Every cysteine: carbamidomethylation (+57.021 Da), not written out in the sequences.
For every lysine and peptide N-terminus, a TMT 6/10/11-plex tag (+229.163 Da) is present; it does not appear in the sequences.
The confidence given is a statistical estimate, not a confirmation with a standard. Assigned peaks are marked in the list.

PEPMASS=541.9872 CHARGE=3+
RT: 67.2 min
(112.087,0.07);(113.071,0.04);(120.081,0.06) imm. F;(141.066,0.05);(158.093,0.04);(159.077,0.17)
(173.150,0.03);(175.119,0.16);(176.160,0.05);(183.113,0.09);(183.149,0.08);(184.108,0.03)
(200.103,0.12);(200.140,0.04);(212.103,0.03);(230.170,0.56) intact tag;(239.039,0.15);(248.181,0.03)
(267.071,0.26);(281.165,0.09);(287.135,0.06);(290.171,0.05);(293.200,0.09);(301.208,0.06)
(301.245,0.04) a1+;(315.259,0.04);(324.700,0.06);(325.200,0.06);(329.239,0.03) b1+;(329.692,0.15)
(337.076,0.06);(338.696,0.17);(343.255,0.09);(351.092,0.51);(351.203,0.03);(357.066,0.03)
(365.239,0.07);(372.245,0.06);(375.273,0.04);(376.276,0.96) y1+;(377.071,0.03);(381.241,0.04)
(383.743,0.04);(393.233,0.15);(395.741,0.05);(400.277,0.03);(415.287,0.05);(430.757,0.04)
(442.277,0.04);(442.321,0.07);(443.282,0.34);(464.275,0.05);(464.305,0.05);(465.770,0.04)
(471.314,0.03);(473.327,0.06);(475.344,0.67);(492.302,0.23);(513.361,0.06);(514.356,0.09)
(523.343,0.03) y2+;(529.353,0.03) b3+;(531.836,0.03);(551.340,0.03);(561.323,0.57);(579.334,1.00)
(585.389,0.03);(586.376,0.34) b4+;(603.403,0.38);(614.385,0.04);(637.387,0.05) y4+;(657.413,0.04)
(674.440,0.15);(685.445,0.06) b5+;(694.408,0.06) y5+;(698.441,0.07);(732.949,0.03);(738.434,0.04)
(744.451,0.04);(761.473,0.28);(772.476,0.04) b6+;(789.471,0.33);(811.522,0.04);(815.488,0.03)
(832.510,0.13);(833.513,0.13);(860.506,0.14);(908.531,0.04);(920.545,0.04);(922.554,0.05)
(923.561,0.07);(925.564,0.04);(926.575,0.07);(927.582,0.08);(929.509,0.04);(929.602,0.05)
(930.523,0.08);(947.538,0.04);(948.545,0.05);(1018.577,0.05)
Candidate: VTVGVSGTGGGFK, 99%
Modified residues: only the fixed ones
Chemical formula: C67[13C]8H124N16[15N]2O21
Calculated mass: 1622.9398 Da
Explained intensity: 19%
Backbone bonds with an ion: 9 of 12
Observed mass: 1622.940 Da
Likely also present: YVSPIASAQVK, charge 3, m/z 541.00; its peaks: 475.344 -> y2+; 492.302 -> b2+; 579.334 -> b3+; 603.403 -> y3+; 674.440 -> y4+; 761.473 -> y5+; 789.471 -> b5+; 832.510 -> y6+; 860.506 -> b6+; 947.538 -> b7+; 1018.577 -> b8+

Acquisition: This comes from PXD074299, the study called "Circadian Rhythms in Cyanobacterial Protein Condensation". Taxon: Synechococcus elongatus PCC 7942 = FACHB-805. Sample conditions: strain: PCC 7942; time: dusk; extract: soluble supernatant fraction. Digest: trypsin. Acquisition: HCD on Orbitrap Fusion Lumos.